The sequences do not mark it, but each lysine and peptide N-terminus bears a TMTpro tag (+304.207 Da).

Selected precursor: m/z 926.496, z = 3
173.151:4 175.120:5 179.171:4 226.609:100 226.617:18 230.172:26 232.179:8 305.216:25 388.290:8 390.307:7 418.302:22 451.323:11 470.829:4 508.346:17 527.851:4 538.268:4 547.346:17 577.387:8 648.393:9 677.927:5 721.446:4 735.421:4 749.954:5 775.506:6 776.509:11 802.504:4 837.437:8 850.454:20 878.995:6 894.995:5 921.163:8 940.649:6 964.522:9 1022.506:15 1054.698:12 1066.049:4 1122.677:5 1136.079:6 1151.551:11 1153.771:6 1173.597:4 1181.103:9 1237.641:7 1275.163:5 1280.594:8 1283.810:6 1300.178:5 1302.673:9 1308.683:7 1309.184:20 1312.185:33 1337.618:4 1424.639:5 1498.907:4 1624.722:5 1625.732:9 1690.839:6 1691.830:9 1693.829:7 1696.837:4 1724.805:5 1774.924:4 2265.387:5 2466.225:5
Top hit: LETSDGDEEGSAEVNKGK, probability 0.99
Calculated mass: 2776.4548 Da; Share of listed intensity explained: 37%; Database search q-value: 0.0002; From protein: Transient receptor potential cation channel subfamily V member 2 (Trpv2, Q9WTR1); Protein positions: 12-29; Organism: Mus musculus; Stretches of unproven order: G6-D7, A12-E13
Fragment matches: [(305.216, "intact tag"), (418.302, "b1"), (850.454, "b5"), (547.346, "b2"), (508.346, "y2"), (1022.506, "b7"), (1054.698, "y4"), (451.323, "y1"), (1151.551, "b8"), (648.393, "b3"), (1625.732, "b13 isotope"), (964.522, "y13 2+"), (577.387, "y5 2+"), (1280.594, "b9"), (390.307, "a1"), (940.649, "y3"), (1153.771, "y5"), (1624.722, "b13"), (1424.639, "b11"), (1337.618, "b10"), (527.851, "y4 2+"), (735.421, "b4"), (470.829, "y3 2+")]

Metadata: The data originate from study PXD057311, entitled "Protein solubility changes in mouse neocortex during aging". Organism(s): Mus musculus. Conditions of this sample: run type: fraction series; material: neocortex; fraction: basic pH fraction 54. Enzyme used for proteolysis: trypsin. Instrument used: Orbitrap Exploris 480. Fragmentation used: HCD.